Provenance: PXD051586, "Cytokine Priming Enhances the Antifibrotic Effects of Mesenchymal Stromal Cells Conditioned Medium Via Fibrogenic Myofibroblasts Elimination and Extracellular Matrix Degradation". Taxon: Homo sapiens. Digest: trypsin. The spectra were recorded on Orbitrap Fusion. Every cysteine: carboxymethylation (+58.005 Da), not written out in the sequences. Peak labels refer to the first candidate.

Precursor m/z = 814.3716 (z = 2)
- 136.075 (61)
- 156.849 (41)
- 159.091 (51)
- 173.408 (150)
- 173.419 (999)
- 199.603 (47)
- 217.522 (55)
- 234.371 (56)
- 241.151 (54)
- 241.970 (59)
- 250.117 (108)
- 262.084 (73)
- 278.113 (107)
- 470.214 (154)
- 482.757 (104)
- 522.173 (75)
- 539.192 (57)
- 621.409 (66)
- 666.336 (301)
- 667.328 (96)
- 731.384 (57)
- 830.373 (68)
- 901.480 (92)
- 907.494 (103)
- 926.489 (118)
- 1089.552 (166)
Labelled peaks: [(136.075, "imm. Y"), (159.091, "imm. W"), (250.117, "a2"), (278.113, "b2"), (470.214, "y3"), (539.192, "b4"), (666.336, "y5"), (926.489, "y7"), (1089.552, "y8")]
Top hit: NYNM[+15.9949]YIFPVHWQ, 90%
Calculated monoisotopic mass: 1626.7289 Da; Precursor mass error: -0.2 ppm; Intensity explained: 34%; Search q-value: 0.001; Source protein: SPARC (SPARC, P09486); Residues: 223-234; Taxon: Homo sapiens; Order not fixed by the main ion series: N1-Y2, N3-M4, I6-F7, P8-V9, H10-Q12